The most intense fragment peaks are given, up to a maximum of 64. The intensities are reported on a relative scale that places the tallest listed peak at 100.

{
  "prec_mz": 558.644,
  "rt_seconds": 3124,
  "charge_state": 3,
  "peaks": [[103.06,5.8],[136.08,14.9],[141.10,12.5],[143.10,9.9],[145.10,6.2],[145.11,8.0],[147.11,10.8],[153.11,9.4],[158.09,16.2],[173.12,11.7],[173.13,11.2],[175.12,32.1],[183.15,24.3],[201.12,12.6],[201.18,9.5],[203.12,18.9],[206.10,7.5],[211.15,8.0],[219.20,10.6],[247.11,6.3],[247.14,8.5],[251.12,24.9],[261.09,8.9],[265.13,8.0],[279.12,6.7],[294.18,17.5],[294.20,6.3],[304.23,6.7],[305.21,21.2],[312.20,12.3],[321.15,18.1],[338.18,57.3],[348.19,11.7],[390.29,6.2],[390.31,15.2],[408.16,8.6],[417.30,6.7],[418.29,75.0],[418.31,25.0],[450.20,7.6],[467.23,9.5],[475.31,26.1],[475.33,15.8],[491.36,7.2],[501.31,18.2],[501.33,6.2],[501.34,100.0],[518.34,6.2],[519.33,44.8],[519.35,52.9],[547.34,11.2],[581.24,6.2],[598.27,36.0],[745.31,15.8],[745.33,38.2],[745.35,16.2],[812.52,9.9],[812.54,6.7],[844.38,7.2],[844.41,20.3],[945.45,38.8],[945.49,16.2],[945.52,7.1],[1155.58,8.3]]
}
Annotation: 175.12 [y(1)], 338.18 [y(2)], 467.23 [y(3)], 598.27 [y(4)], 745.33 [y(5)], 844.41 [y(6)], 945.45 [y(7)], 1155.58 [y(9)], 418.29 [b(1)], 519.35 [b(2)], 158.09 [y(1)-NH3], 321.15 [y(2)-NH3], 450.20 [y(3)-NH3], 581.24 [y(4)-NH3], 501.34 [b(2)-H2O], 812.52 [b(5)-H2O], 390.31 [a(1)], 491.36 [a(2)], 201.12 [TV internal], 247.14 [VF internal], 251.12 [FM-CO internal], 261.09 [ME internal], 279.12 [FM internal], 348.19 [TVF internal], 408.16 [FME internal], 136.08 [Imm-Y], 305.21 [whole tag]
Best match: [+304.2054]-LTPITVFMEYR - 99%
PTMs: an iTRAQ 8-plex tag on the N-terminus
Chemical formula: C71[13C]7H124N17[15N]O20S
Explained intensity: 59%
Cleavages seen: 9 of 10
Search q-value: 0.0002
Taxon: Felis catus

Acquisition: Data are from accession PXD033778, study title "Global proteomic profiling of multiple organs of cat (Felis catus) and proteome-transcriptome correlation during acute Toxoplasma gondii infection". This sample is of Felis catus origin. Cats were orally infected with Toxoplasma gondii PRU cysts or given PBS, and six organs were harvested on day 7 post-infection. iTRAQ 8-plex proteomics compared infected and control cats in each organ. The sample: time: 7 days post-infection. Proteolysis was carried out with trypsin. Recorded on TripleTOF 5600.